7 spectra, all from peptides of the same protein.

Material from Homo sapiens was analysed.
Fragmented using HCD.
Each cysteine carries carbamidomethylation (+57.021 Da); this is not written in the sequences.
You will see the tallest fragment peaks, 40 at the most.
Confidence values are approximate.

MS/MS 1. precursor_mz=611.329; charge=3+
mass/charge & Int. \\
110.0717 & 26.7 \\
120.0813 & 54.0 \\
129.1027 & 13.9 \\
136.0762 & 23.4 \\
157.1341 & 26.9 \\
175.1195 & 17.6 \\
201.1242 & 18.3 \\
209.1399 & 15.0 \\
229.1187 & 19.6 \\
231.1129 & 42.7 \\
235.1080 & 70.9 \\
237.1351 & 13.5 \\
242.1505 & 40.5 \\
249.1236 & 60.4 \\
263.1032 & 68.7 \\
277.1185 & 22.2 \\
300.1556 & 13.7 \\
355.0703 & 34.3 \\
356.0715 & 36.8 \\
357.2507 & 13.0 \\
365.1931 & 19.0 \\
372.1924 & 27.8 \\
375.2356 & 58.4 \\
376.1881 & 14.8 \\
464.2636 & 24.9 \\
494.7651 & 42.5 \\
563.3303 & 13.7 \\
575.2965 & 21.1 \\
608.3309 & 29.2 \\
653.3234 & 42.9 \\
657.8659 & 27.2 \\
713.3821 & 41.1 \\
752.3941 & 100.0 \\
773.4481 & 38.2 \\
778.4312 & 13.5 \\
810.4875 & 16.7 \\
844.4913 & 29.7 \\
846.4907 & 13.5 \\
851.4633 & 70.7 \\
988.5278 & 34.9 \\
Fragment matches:
| m/z | ion |
|---|---|
| 752.3941 | y6 |
| 851.4633 | y7 |
| 249.1236 | a2 |
| 375.2356 | y3 |
| 120.0813 | imm(F) |
| 653.3234 | y5 |
| 494.7651 | y8++ |
| 713.3821 | y13-NH3++ |
| 242.1505 | int(LQ) |
| 988.5278 | y8 |
| 608.3309 | y11++ |
| 372.1924 | b3-H2O |
| 657.8659 | y12++ |
| 110.0717 | imm(H) |
| 136.0762 | imm(Y) |
| 277.1185 | b2 |
| 229.1187 | int(DL) |
| 365.1931 | int(GGIH) |
| 201.1242 | int(LS) |
| 175.1195 | y1 |
| 209.1399 | int(HV-CO) |
| 778.4312 | y14++ |
| 237.1351 | int(HV) |
Best candidate: EFLQVGGIHVVYDLSR (almost certain)

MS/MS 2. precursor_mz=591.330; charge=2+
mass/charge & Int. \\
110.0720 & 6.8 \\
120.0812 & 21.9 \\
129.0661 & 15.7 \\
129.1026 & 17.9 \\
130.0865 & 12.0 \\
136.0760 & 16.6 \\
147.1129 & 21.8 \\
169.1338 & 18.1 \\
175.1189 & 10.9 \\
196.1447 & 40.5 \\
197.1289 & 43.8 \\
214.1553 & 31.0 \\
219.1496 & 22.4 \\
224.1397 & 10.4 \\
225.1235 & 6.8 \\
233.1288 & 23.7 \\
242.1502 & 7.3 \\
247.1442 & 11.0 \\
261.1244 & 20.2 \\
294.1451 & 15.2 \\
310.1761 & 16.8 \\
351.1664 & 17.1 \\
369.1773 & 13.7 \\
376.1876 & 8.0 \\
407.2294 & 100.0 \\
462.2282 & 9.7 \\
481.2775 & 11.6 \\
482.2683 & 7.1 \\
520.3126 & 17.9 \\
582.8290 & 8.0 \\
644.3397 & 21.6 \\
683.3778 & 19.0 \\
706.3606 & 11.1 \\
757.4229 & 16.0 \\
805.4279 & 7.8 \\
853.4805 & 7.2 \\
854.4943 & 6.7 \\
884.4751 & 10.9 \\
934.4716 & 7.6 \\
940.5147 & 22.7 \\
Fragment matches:
| m/z | ion |
|---|---|
| 407.2294 | y3 |
| 214.1553 | a2 |
| 233.1288 | int(PY-CO) |
| 940.5147 | y8 |
| 147.1129 | y1 |
| 644.3397 | b6-H2O |
| 261.1244 | int(PY) |
| 683.3778 | y5 |
| 129.1026 | y1-H2O |
| 520.3126 | y4 |
| 310.1761 | y2 |
| 136.0760 | imm(Y) |
| 757.4229 | b7-H2O |
| 369.1773 | b4-NH3 |
| 130.0865 | y1-NH3 |
| 481.2775 | b5-H2O |
| 224.1397 | b2-H2O |
| 242.1502 | b2 |
| 853.4805 | y7 |
| 225.1235 | b2-NH3 |
Best candidate: QISGLYLPYK (highly likely)

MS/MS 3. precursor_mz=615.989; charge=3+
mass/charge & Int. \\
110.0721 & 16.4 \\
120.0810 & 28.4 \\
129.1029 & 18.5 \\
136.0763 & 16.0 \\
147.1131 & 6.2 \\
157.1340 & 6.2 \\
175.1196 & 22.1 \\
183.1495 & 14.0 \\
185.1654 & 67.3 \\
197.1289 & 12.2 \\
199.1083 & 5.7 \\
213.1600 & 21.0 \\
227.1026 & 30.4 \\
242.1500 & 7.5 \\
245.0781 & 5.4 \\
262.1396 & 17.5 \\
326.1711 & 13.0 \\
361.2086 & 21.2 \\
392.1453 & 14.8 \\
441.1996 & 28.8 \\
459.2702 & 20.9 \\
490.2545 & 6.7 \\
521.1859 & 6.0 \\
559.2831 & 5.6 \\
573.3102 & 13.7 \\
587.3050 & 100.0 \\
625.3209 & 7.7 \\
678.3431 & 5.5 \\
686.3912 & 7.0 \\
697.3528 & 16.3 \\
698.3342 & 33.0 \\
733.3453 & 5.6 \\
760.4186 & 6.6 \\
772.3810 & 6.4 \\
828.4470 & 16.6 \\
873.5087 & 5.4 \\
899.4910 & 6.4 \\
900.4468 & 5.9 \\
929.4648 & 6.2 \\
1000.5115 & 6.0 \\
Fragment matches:
| m/z | ion |
|---|---|
| 587.3050 | y5 |
| 185.1654 | a2 |
| 698.3342 | y6-NH3 |
| 227.1026 | int(PE) |
| 441.1996 | int(PEVD) |
| 120.0810 | imm(F) |
| 361.2086 | y3 |
| 213.1600 | b2 |
| 129.1029 | y1-H2O |
| 262.1396 | y2 |
| 828.4470 | y7 |
| 697.3528 | y6-H2O |
| 392.1453 | int(FED) |
| 326.1711 | int(PEV) |
| 242.1500 | int(LQ) |
| 490.2545 | y4 |
| 899.4910 | y8 |
| 147.1131 | y1 |
| 929.4648 | b8-H2O |
| 521.1859 | int(FEDE) |
| 199.1083 | int(PE-CO) |
| 733.3453 | b6 |
| 245.0781 | int(ED) |
Best candidate: LVFEDEITALQPEVDK (almost certain)

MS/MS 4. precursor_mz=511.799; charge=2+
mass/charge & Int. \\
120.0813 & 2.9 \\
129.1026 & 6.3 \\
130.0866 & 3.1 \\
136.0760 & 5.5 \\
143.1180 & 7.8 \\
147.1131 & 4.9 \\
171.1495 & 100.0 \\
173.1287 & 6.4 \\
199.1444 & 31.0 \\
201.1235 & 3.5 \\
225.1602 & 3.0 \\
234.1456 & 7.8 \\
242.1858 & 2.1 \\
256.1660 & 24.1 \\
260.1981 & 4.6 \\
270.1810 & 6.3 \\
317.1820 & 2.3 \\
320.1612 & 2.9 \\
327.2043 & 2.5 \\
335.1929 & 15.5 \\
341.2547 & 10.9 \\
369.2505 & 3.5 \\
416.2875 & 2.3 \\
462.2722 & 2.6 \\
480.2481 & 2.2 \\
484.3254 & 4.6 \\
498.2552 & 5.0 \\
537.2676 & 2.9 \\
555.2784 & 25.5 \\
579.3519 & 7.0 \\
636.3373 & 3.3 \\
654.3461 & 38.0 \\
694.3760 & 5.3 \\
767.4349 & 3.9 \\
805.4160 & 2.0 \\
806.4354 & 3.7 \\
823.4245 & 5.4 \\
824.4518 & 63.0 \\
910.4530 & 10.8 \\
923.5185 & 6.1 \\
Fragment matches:
| m/z | ion |
|---|---|
| 171.1495 | a2 |
| 824.4518 | y8 |
| 654.3461 | y6 |
| 199.1444 | b2 |
| 555.2784 | y5 |
| 256.1660 | b3 |
| 335.1929 | y3 |
| 341.2547 | a4 |
| 234.1456 | y2 |
| 129.1026 | y1-H2O |
| 270.1810 | int(VGI) |
| 923.5185 | y9 |
| 136.0760 | imm(Y) |
| 498.2552 | y4 |
| 147.1131 | y1 |
| 767.4349 | y7 |
| 806.4354 | y8-H2O |
| 369.2505 | b4 |
| 636.3373 | y6-H2O |
| 130.0866 | y1-NH3 |
| 537.2676 | y5-H2O |
| 320.1612 | int(VGY) |
| 327.2043 | int(GIVG) |
| 317.1820 | y3-H2O |
| 480.2481 | y4-H2O |
Best candidate: VVGIVGYTSK (almost certain)

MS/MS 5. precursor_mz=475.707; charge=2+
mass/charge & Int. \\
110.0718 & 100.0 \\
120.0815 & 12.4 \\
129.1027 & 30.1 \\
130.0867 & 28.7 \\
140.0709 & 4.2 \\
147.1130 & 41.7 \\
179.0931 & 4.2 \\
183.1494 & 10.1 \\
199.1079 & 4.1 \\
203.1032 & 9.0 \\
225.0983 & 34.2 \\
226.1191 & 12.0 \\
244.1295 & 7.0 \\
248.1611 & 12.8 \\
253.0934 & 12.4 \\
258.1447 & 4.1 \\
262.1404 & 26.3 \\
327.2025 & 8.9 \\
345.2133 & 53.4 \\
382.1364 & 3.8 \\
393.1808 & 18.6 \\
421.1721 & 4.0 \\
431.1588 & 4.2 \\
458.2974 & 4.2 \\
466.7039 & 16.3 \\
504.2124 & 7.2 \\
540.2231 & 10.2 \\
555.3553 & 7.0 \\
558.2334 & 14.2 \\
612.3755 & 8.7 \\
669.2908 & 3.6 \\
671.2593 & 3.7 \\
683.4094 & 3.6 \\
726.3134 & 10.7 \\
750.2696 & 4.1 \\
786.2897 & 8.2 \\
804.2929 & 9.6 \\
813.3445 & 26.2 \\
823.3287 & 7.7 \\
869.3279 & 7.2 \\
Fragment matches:
| m/z | ion |
|---|---|
| 110.0718 | imm(H) |
| 147.1130 | y1 |
| 225.0983 | b2 |
| 129.1027 | y1-H2O |
| 130.0867 | y1-NH3 |
| 262.1404 | y2 |
| 813.3445 | y7 |
| 393.1808 | y3 |
| 466.7039 | prec-H2O++ |
| 558.2334 | b5 |
| 120.0815 | imm(F) |
| 726.3134 | y6 |
| 540.2231 | b5-H2O |
| 804.2929 | b7 |
| 786.2897 | b7-H2O |
| 504.2124 | y4-H2O |
| 244.1295 | y2-H2O |
| 421.1721 | int(SGFE) |
| 671.2593 | b6-H2O |
| 669.2908 | y5 |
Best candidate: HSGFEMDK (almost certain)

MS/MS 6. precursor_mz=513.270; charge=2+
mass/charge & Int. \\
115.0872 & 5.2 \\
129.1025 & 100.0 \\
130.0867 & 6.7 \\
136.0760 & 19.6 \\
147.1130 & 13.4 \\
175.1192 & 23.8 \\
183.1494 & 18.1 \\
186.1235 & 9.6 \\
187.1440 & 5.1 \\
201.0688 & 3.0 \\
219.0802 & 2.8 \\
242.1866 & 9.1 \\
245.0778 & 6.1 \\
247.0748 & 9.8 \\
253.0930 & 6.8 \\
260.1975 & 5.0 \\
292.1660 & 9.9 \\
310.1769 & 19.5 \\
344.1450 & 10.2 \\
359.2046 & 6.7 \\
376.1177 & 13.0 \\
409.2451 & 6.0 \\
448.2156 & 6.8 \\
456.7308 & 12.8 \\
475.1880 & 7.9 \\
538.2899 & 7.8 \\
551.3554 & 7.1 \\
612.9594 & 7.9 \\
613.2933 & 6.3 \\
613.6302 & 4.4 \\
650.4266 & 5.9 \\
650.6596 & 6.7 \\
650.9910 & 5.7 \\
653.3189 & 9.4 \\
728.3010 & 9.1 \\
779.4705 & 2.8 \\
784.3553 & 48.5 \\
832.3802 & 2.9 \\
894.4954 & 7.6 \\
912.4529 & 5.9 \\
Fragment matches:
| m/z | ion |
|---|---|
| 129.1025 | y1-H2O |
| 784.3553 | y6 |
| 136.0760 | imm(Y) |
| 310.1769 | y2 |
| 147.1130 | y1 |
| 376.1177 | int(MDE) |
| 456.7308 | y7++ |
| 344.1450 | int(DEV) |
| 292.1660 | y2-H2O |
| 653.3189 | y5 |
| 242.1866 | b2 |
| 475.1880 | int(MDEV) |
| 538.2899 | y4 |
| 448.2156 | y7-NH3++ |
| 130.0867 | y1-NH3 |
| 409.2451 | y3 |
| 912.4529 | y7 |
Best candidate: LKMDEVYK (almost certain)

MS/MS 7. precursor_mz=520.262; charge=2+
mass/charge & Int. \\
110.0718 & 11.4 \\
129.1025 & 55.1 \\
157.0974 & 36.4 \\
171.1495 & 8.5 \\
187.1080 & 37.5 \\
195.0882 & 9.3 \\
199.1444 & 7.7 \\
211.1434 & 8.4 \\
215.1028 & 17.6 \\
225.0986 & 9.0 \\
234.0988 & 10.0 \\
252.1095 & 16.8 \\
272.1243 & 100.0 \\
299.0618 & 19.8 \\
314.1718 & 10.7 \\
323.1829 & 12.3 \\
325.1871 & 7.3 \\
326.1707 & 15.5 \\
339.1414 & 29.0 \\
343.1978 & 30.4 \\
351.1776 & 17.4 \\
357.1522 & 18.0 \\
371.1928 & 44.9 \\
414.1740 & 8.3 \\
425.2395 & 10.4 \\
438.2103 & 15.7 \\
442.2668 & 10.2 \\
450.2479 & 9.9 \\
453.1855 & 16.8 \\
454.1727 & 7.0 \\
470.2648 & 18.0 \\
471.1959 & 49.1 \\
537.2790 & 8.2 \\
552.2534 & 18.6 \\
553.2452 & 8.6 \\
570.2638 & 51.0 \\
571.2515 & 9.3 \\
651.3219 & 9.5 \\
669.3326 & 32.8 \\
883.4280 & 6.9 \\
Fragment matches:
| m/z | ion |
|---|---|
| 272.1243 | b3 |
| 129.1025 | a2 |
| 570.2638 | y6 |
| 471.1959 | y5 |
| 371.1928 | b4 |
| 187.1080 | int(VD-CO) |
| 157.0974 | b2 |
| 669.3326 | y7 |
| 343.1978 | a4 |
| 339.1414 | y3-H2O |
| 552.2534 | y6-H2O |
| 357.1522 | y3 |
| 470.2648 | b5 |
| 215.1028 | int(VD) |
| 351.1776 | int(VGGH) |
| 453.1855 | y5-H2O |
| 252.1095 | int(GGH) |
| 110.0718 | imm(H) |
| 314.1718 | int(VDV) |
| 442.2668 | a5 |
| 651.3219 | y7-H2O |
| 195.0882 | int(GH) |
| 225.0986 | int(HS) |
| 171.1495 | int(VV-CO) |
| 414.1740 | y4 |
| 199.1444 | int(VV) |
| 454.1727 | y5-NH3 |
| 883.4280 | y9 |
Best candidate: GVDVVVGGHSN (almost certain)

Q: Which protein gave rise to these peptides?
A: 5'-nucleotidase (NT5E, P21589).

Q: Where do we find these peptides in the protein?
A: QISGLYLPYK (153-162), VVGIVGYTSK (170-179), LVFEDEITALQPEVDK (191-206), HSGFEMDK (220-227), GVDVVVGGHSN (235-245), EFLQVGGIHVVYDLSR (448-463), LKMDEVYK (487-494).

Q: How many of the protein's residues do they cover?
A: Coverage 14% (79/574 residues).